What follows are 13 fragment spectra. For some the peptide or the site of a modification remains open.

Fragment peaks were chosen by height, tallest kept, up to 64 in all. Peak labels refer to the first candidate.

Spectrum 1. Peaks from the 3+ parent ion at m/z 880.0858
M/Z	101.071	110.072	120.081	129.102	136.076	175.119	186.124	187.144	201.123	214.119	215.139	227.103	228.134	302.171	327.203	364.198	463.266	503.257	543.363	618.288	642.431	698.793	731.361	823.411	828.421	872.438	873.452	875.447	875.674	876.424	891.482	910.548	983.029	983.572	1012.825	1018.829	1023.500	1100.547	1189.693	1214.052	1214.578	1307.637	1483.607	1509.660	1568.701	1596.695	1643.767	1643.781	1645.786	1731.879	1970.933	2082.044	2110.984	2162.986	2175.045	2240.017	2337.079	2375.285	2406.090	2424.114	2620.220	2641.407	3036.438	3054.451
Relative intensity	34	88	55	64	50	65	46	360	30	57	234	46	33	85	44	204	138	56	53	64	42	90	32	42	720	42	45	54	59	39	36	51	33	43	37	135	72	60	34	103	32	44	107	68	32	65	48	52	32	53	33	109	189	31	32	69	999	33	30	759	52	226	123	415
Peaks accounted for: 175.119: y1 | 503.257: y4 | 618.288: y5 | 731.361: y6 | 828.421: y7 | 2110.984: y16 | 2240.017: y17 | 2337.079: y18 | 2424.114: y19 | 215.139: b2 | 302.171: b3 | 1568.701: b12 | 2406.090: y19-H2O | 187.144: a2 | 201.123: int. LS | 227.103: int. PE | 101.071: Q immonium | 120.081: F immonium
Candidate: TLSPEFNERFEW(diox)ELPLDEAQR
Certainty: 80%

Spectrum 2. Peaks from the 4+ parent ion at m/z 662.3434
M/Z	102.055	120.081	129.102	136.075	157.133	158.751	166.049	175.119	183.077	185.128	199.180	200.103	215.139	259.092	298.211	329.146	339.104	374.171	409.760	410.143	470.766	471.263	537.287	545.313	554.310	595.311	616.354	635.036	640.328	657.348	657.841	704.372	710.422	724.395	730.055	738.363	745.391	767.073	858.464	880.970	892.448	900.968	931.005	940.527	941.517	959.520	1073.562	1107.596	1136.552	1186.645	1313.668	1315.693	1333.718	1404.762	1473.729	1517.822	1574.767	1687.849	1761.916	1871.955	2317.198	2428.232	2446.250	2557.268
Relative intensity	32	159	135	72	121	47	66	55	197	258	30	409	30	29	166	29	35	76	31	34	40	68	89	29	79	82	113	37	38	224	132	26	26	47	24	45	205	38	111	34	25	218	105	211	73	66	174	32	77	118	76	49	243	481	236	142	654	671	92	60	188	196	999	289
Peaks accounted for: 175.119: y1 | 545.313: y4 | 616.354: y5 | 745.391: y6 | 858.464: y7 | 959.520: y8 | 1073.562: y9 | 537.287: y9++ | 1186.645: y10 | 1333.718: y11 | 1404.762: y12 | 1517.822: y13 | 880.970: y15++ | 730.055: y19+++ | 2317.198: y20 | 2446.250: y21 | 200.103: b2 | 329.146: b3 | 941.517: y8-H2O | 471.263: y8-H2O++ | 1315.693: y11-H2O | 2428.232: y21-H2O | 2557.268: y22-NH3 | 183.077: b2-NH3 | 657.841: p-NH3++++ | 157.133: int. IA-CO | 185.128: int. IA | 215.139: int. TL | 259.092: int. EE | 102.055: E immonium | 120.081: F immonium
Candidate: AQEEEAKVNEIAFINTLEAQNKR with an M+1 precursor
Certainty: 98%
Modifications: none; Chemical formula: C113H185N33O40; Calculated mass: 2644.3457 Da; Intensity explained: 57%; Protein match: S phase cyclin A-associated protein in the endoplasmic reticulum (SCAPER, Q9BY12)

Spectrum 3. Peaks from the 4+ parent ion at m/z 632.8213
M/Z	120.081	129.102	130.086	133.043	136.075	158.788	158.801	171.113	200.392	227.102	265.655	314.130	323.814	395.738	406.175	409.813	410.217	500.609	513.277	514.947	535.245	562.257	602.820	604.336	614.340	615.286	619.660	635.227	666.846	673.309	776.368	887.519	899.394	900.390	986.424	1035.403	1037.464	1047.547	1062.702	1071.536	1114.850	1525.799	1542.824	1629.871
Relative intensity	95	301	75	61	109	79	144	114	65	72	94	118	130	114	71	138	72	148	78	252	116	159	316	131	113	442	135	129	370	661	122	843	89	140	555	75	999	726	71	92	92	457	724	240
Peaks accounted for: 395.738: y7++ | 887.519: y8 | 1047.547: y9 | 602.820: y10++ | 666.846: y11++ | 1542.824: y13 | 514.947: y13+++ | 1629.871: y14 | 513.277: b4 | 673.309: b5 | 899.394: b7 | 986.424: b8 | 1525.799: y13-NH3 | 227.102: int. PE | 133.043: C(cam) immonium
Candidate: RLDQC(cam)PESPLQR(cit)C(cam)PPPAPRPR
Certainty: 40%

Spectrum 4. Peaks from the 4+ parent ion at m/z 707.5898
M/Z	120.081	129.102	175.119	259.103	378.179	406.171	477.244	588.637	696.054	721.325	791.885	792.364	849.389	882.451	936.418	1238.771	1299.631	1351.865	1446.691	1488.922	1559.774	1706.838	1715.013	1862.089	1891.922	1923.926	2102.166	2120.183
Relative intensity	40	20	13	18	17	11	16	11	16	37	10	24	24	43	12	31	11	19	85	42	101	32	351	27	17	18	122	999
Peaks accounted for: 721.325: y6 | 792.364: y7 | 849.389: y8 | 936.418: y9 | 1299.631: b12 | 1446.691: b13 | 1559.774: b14 | 1706.838: b15 | 1891.922: b17 | 129.102: y1-H2O | 120.081: F immonium
Candidate: SGAFGHLFRPDNFIFGQSGAGNNW(diox)AK
Certainty: 35%

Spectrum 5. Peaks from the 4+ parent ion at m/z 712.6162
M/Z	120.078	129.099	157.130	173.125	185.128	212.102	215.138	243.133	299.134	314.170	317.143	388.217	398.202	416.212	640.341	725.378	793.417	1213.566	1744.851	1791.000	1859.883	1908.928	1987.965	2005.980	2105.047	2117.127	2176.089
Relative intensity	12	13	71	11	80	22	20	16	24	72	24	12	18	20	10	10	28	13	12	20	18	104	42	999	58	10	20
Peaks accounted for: 793.417: y6 | 1908.928: y15 | 2005.980: y16 | 2105.047: y17 | 2176.089: y18 | 185.128: b2 | 314.170: b3 | 1987.965: y16-H2O | 725.378: b8-H2O | 157.130: a2 | 215.138: int. LE-CO | 243.133: int. LE | 317.143: int. SGTA | 120.078: F immonium
Candidate: ALELSGTAVPPDLEKLW(diox)SDFKDQQK
Certainty: 35%

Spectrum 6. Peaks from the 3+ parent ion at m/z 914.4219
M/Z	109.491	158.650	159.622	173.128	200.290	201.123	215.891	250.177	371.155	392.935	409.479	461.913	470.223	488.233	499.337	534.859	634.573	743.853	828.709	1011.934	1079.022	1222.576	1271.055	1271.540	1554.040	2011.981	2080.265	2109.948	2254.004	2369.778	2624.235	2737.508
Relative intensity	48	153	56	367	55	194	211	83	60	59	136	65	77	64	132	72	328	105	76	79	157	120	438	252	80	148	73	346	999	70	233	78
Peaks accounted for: 499.337: y4 | 2109.948: y20 | 2254.004: y22 | 828.709: y24+++ | 1271.055: y25++ | 201.123: b2 | 488.233: b5 | 2011.981: y20-H3PO4 | 470.223: b5-H2O | 173.128: a2
Candidate: VTGTEGSSSTLVDYTSTSSTGGS(ph)PVRK
Certainty: 30%
Other candidates: VTGTEGSSSTLVDY(ph)TSTSSTGGSPVRK (5%)

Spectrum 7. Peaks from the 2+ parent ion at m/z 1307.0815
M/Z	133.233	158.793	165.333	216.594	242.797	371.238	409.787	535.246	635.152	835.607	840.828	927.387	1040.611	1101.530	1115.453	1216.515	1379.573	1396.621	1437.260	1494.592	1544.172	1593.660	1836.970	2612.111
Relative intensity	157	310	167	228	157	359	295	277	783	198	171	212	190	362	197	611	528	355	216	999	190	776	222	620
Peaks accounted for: 371.238: y3 | 927.387: y9 | 1115.453: y11 | 1216.515: y12 | 1379.573: y13 | 1494.592: y14 | 1593.660: y15 | 1396.621: y14-H3PO4 | 1101.530: b12-H2O
Candidate: VTGTEGSSSTLVDYTSTSSTGGS(ph)PVR
Certainty: 65%
Other candidates: VTGTEGSSSTLVDYTSTSS(ph)TGGSPVR (10%); VTGTEGSSSTLVDYTSTSST(ph)GGSPVR (10%)
Protein match: E3 ubiquitin-protein ligase RBBP6 (RBBP6, Q7Z6E9)

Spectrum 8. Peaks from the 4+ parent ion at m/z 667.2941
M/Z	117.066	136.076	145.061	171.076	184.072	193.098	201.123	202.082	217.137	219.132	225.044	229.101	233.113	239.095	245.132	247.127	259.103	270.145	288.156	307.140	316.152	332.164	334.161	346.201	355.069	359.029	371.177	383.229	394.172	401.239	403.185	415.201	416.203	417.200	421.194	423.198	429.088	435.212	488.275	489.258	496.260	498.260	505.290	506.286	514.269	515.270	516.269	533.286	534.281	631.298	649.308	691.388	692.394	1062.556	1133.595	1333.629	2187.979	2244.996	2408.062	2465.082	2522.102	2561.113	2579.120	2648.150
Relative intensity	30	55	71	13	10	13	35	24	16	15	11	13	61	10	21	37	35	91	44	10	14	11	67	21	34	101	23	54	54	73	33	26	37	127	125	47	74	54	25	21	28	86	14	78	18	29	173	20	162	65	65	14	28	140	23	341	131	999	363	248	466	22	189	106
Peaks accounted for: 2187.979: y18 | 2408.062: y20 | 2465.082: y21 | 2522.102: y22 | 2579.120: y23 | 145.061: b2 | 202.082: b3 | 259.103: b4 | 2561.113: y23-H2O | 184.072: b3-H2O | 117.066: a2 | 136.076: Y immonium
Candidate: SGGGGYSQNRWGNNNR(me)DNNNSNNR
Certainty: 15%
Other candidates: SGGGGYSQNR(me)WGNNNRDNNNSNNR (15%)

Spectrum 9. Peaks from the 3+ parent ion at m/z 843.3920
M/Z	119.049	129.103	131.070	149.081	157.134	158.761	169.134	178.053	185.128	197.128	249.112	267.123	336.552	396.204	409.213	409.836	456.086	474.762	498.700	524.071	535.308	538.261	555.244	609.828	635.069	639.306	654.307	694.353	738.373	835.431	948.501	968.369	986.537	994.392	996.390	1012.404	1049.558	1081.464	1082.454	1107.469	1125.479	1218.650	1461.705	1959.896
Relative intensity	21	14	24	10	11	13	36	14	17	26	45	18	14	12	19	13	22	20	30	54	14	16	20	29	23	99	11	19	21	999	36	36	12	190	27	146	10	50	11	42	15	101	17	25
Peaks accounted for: none made
Candidate: unassigned

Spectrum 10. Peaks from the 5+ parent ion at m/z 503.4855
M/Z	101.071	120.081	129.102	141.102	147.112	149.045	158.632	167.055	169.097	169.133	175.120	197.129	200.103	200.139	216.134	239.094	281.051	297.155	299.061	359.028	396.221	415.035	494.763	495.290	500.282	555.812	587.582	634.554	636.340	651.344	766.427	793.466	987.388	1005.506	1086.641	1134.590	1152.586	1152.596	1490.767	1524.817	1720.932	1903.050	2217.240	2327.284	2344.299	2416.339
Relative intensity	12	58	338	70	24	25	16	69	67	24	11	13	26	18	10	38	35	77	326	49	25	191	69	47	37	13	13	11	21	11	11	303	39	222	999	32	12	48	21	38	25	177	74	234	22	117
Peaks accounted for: 147.112: y1 | 793.466: y7 | 1086.641: y10 | 1903.050: y18 | 2217.240: y21 | 2416.339: y23 | 169.097: b2 | 297.155: b3 | 396.221: b4 | 1152.596: b12 | 1524.817: b15 | 1720.932: b17 | 129.102: y1-H2O | 200.139: y2-H2O | 2327.284: y22-H2O | 1134.590: b12-H2O | 141.102: a2 | 169.133: int. PV-CO | 197.129: int. PV | 200.103: int. AQ | 216.134: int. SK | 101.071: Q immonium | 120.081: F immonium
Candidate: PAQVSKPTQGSAFKPPVPPRPQAK
Certainty: 90%
Modifications: none; Chemical formula: C114H185N33O31; Calculated mass: 2512.3914 Da; Intensity explained: 68%; Protein match: PDZ domain-containing protein 8 (PDZD8, Q8NEN9)

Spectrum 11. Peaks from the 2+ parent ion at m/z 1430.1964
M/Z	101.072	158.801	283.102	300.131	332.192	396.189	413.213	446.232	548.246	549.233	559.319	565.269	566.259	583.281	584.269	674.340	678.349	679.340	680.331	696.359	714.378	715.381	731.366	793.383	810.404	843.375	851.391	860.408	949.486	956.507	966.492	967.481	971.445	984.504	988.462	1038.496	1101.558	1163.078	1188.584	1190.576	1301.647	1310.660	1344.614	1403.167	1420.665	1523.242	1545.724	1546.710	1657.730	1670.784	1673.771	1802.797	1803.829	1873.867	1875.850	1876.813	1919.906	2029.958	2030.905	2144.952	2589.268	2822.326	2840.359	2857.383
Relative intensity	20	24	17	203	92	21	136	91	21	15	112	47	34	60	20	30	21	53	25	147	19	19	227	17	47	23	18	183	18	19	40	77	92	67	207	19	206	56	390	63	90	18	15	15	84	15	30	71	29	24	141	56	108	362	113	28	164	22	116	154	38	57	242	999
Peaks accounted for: 332.192: y3 | 446.232: y4 | 559.319: y5 | 674.340: y6 | 731.366: y7 | 860.408: y8 | 988.462: y9 | 1101.558: y10 | 1188.584: y11 | 1301.647: y12 | 1545.724: y14 | 1673.771: y15 | 1873.867: y17 | 2029.958: y19 | 300.131: b3 | 413.213: b4 | 714.378: b7 | 984.504: b10 | 843.375: y8-NH3 | 971.445: y9-NH3 | 283.102: b3-NH3 | 396.189: b4-NH3 | 583.281: b6-H2O | 584.269: b6-NH3 | 696.359: b7-H2O | 810.404: b8-H2O | 966.492: b10-H2O | 967.481: b10-NH3 | 956.507: a10 | 1420.665: p-NH3++ | 2857.383: p | 101.072: Q immonium | 715.381: b7 isotope
Candidate: NGQLSTINGVAEQDELSLQEGDLNGQK with an M+2 precursor
Certainty: 99%
Modifications: none; Chemical formula: C117H193N35O48; Calculated mass: 2856.3737 Da; Intensity explained: 72%; Protein match: A-kinase anchor protein 12 (AKAP12, Q02952)

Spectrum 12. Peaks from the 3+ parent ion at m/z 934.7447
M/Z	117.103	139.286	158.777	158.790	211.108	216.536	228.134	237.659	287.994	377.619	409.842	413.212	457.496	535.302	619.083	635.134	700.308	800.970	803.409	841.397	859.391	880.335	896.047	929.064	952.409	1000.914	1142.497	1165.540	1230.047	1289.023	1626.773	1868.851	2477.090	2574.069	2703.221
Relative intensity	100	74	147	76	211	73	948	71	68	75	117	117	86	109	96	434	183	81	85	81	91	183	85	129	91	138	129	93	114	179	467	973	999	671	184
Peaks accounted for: 413.212: y3 | 841.397: y7 | 880.335: y15++ | 1000.914: y17++ | 1142.497: y20++ | 228.134: b2 | 211.108: b2-NH3 | 929.064: p-NH3+++
Candidate: VQSGM(ox)GLILQGY(ph)ESGSEEEGEIHEK
Certainty: 35%
Other candidates: VQSGM(ox)GLILQGYES(ph)GSEEEGEIHEK (25%); VQSGM(ox)GLILQGYESGS(ph)EEEGEIHEK (25%)
Protein match: Serine/threonine-protein kinase PRP4 homolog (PRP4K, Q13523)

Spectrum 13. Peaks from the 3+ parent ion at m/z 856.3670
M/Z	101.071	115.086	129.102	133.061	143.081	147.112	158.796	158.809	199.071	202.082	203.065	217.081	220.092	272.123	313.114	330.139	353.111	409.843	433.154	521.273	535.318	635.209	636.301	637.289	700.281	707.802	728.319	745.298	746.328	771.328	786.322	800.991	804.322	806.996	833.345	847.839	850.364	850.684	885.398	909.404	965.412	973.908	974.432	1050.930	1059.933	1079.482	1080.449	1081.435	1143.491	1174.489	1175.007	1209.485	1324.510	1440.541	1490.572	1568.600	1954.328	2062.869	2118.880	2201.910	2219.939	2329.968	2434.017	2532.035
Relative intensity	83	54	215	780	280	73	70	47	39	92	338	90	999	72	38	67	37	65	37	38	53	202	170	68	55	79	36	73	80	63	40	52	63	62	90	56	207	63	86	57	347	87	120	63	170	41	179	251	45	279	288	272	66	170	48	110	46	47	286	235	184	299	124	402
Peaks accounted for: 133.061: y1 | 220.092: y2 | 965.412: y9 | 217.081: b2 | 433.154: b4 | 804.322: b7 | 745.298: b14++ | 909.404: b17++ | 973.908: b18++ | 2118.880: b20 | 1059.933: b20++ | 2219.939: b21 | 1174.489: b22++ | 202.082: y2-H2O | 203.065: y2-NH3 | 330.139: y3-H2O | 199.071: b2-H2O | 272.123: b5-H2O++ | 786.322: b7-H2O | 885.398: b8-H2O | 1050.930: b20-H2O++ | 2201.910: b21-H2O | 2329.968: b22-H2O | 1209.485: b23-NH3++ | 850.364: p-H2O+++ | 850.684: p-NH3+++ | 101.071: Q immonium
Candidate: ESDTKNEVN(-nh3)GTSEDIKSEGDTQSN
Certainty: 35%

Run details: The sample was taken from Homo sapiens. Enzyme: trypsin. Which instrument? Q Exactive Plus. Fragment peaks have been charge-reduced to 1+ wherever their charge could be determined.